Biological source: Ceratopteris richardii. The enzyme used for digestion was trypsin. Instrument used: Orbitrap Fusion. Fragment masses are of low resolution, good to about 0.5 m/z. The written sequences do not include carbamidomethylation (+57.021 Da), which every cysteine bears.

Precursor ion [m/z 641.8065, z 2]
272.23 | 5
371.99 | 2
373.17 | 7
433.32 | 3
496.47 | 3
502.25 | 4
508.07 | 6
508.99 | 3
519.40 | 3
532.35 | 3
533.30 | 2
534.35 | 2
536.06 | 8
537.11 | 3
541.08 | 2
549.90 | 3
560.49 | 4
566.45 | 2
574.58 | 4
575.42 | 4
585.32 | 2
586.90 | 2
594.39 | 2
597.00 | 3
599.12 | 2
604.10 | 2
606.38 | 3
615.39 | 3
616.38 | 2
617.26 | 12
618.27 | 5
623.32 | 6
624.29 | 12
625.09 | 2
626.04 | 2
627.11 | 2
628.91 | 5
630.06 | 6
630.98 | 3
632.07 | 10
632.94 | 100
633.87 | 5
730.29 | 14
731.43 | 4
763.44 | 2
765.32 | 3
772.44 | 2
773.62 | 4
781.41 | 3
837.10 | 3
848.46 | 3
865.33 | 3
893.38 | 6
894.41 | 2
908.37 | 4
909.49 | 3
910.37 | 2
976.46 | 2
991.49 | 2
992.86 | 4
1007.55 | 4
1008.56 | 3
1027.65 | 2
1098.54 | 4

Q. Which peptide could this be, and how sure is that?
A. QFNYLDTEPR
Estimated confidence: 0.99

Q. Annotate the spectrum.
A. 272.23 (y_2) | 373.17 (b_3-NH3) | 502.25 (y_4) | 536.06 (b_4-NH3) | 537.11 (b_4-NH3 isotope) | 617.26 (y_5) | 618.27 (y_5 isotope) | 632.94 (precursor-H2O²⁺) | 730.29 (y_6) | 731.43 (y_6 isotope) | 763.44 (b_6-H2O) | 781.41 (b_6) | 865.33 (b_7-NH3) | 893.38 (y_7) | 894.41 (y_7 isotope) | 1007.55 (y_8) | 1008.56 (y_8 isotope)